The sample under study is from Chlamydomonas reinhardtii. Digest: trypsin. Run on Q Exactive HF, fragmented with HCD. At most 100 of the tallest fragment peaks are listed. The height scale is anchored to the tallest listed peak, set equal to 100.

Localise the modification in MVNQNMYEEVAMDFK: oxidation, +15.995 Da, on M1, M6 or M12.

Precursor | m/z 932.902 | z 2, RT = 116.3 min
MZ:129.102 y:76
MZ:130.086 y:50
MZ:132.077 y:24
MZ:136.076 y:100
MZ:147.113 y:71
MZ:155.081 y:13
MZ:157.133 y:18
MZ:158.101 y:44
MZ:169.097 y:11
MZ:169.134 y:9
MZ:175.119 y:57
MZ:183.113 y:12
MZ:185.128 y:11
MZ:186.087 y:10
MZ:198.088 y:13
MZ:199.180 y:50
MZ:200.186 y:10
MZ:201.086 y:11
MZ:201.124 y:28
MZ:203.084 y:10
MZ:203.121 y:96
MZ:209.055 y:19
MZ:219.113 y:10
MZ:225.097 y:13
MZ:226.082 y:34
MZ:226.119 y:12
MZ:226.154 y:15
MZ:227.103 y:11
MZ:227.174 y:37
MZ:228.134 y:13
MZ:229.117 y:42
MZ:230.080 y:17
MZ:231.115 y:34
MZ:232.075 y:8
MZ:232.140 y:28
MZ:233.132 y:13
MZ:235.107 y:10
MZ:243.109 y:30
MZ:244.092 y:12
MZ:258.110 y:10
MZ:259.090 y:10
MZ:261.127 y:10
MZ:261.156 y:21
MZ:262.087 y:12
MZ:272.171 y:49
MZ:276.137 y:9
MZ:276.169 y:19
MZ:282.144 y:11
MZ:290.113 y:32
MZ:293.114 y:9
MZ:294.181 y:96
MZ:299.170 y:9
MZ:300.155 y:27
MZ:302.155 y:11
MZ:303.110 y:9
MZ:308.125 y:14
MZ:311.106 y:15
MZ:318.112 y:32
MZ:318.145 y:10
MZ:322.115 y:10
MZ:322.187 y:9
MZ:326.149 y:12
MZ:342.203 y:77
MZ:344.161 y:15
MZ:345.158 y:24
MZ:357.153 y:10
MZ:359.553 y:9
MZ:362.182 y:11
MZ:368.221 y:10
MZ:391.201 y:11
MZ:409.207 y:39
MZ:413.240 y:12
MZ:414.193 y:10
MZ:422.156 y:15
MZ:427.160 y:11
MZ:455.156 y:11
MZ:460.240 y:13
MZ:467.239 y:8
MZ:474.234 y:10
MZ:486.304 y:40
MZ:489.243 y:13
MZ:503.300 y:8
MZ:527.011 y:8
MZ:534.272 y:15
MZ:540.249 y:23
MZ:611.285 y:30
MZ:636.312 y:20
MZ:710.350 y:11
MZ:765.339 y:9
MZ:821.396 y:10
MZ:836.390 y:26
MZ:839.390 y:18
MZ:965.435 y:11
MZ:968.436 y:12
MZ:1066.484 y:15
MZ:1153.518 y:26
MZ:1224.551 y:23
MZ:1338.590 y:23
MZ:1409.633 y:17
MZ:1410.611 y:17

The peptide is MVNQNM[Oxidation]YEEVAMDFK, with the modification on M6. The ion evidence from b2 at 231.115 and b3 at 345.158 matches a modified M6 and not a modification on M1. Ion(s) y4 at 540.249, y5 at 611.285 and y7 at 839.390: match for M6, no match for M12.

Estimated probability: 0.99
Fragment ions: 129.10 y1-H2O | 130.09 y1-NH3 | 136.08 Y immonium | 147.11 y1 | 203.12 a2 | 231.12 b2 | 276.17 y2-H2O | 282.14 int(EVA-H2O) | 294.18 y2 | 300.16 int(EVA) | 302.16 int(VAM) | 318.11 int(AMD) | 345.16 b3 | 357.15 int(NQN) | 391.20 y3-H2O | 409.21 y3 | 422.16 int(YEE) | 540.25 y4 | 611.29 y5 | 710.35 y6 | 839.39 y7 | 968.44 y8
Probably co-isolated: LLDLANASTEAEFQEGR (2+, m/z 932.45): 175.12 y1 | 227.17 b2 | 232.14 y2 | 342.20 b3 | 489.24 y4 | 636.31 y5 | 836.39 y7 | 965.44 y8 | 1066.48 y9 | 1224.55 y11 | 1338.59 y12 | 1409.63 y13